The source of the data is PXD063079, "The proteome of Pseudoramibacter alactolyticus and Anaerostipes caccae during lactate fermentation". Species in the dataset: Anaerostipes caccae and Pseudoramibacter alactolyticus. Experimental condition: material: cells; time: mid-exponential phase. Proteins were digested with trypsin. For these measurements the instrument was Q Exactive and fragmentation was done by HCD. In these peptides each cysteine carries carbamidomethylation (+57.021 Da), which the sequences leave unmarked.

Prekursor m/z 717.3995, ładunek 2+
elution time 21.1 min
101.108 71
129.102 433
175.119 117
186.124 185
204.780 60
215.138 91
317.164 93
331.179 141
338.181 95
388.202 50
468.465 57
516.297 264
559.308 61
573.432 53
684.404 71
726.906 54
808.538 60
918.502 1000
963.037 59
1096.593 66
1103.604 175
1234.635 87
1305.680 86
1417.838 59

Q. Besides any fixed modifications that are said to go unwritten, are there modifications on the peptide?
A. Nope.

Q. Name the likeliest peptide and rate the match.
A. KAMGKPLAGLEYR (confidence 0.99)

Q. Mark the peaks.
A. {"y1": 175.119, "y2": 338.181, "y8": 918.502, "y10": 1103.604, "y12": 1305.680, "b3": 331.179, "b4": 388.202, "b5": 516.297, "a1": 101.108, "internal GK": 186.124, "internal MGK": 317.164}

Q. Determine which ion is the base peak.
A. At m/z 918.502: y8, corresponding to the last 8 residues (PLAGLEYR), charge 1+.